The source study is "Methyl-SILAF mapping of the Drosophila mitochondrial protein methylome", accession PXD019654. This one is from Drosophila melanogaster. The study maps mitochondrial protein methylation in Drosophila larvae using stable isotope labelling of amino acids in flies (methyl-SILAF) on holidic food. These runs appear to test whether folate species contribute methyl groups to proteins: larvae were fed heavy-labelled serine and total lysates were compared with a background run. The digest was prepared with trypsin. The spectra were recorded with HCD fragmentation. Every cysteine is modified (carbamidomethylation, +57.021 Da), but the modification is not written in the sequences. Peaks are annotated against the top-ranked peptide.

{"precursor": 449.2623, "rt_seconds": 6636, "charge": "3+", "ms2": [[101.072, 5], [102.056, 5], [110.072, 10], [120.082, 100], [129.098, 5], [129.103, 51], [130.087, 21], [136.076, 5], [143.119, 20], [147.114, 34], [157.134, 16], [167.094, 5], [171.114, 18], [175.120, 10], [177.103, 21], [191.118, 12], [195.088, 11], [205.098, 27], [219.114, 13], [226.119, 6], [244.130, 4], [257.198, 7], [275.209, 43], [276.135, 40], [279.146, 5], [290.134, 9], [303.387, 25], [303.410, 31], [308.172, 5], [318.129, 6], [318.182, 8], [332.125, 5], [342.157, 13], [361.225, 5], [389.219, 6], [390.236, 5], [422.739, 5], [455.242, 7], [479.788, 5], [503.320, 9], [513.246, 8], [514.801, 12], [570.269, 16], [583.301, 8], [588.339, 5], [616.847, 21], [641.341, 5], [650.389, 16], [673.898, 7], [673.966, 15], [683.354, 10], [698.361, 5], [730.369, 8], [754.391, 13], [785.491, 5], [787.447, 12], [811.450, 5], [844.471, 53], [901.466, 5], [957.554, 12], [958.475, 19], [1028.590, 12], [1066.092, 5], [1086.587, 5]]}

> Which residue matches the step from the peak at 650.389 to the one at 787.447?
With a residue mass of 137.059, histidine (H) matches the gap of 137.058.

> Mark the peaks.
y1 = 147.11 | y2 = 275.21 | y3 = 390.24 | y4 = 503.32 | y5 = 650.39 | y6 = 787.45 | y7 = 844.47 | y7²⁺ = 422.74 | y8 = 957.55 | y9 = 1028.59 | y9²⁺ = 514.80 | y10²⁺ = 588.34 | y11²⁺ = 616.85 | b2 = 171.11 | b3 = 318.18 | b4 = 389.22 | y1-H2O = 129.10 | y1-NH3 = 130.09 | y2-H2O = 257.20 | a2 = 143.12 | a4 = 361.23 | internal GH-CO = 167.09 | internal GF-CO = 177.10 | internal FA-CO = 191.12 | internal GH = 195.09 | internal GF = 205.10 | internal FA = 219.11 | internal DK = 244.13 | internal GFA = 276.14 | internal IGH = 308.17 | internal GHF = 342.16 | internal IGHF = 455.24 | internal HFLD = 513.25 | imm. H = 110.07 | imm. F = 120.08

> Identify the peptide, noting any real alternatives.
LGFAIGHFLDKK [almost certain]

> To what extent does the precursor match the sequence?
Theoretical m/z 449.2591; mass error +7.2 ppm.

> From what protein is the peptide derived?
NADH dehydrogenase [ubiquinone] 1 beta subcomplex subunit 1 (ND-MNLL, Q9W3N7), residues 17 to 28.

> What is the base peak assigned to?
At m/z 120.082 the ion is imm. F, which denotes the immonium ion of phenylalanine.